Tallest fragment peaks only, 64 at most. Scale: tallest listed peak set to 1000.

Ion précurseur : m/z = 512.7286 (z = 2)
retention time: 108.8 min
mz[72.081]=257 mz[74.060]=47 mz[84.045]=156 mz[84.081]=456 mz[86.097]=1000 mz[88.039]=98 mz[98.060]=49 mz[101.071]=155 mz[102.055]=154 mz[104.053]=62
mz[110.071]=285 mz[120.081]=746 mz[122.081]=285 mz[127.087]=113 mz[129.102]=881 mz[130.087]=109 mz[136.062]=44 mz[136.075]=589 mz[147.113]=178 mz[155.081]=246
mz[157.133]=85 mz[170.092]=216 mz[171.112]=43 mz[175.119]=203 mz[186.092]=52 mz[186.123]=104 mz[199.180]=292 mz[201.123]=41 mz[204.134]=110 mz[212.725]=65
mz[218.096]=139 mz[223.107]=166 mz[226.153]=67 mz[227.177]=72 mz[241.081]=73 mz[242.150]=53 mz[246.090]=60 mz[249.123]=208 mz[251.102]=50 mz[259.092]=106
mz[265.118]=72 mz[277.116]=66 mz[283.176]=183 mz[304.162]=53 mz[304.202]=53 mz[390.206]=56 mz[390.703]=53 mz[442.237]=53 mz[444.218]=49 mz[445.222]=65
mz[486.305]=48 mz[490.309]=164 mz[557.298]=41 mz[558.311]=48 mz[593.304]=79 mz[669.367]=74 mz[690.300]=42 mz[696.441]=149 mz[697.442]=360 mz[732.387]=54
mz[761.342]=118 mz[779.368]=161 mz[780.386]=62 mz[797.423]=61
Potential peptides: {"NMGEAEFAR": 0.30}
Observed mass: 1023.443 Da
Matched peaks:
175.12,y1
593.30,y5
779.37,y7
246.09,b2
218.10,a2
84.05,Imm-E-H2O
102.06,Imm-E
104.05,Imm-M
120.08,Imm-F

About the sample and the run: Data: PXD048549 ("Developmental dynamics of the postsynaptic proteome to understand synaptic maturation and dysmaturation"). Organisms in this study: Callithrix jacchus and Mus musculus. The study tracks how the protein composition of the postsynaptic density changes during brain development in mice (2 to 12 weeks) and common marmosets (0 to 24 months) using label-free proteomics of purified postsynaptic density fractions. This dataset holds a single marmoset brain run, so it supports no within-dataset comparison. Sample details: health: normal; time: adult; extract: postsynaptic density fraction. The peptides result from digestion with trypsin. Data were collected with HCD fragmentation on Q Exactive HF-X.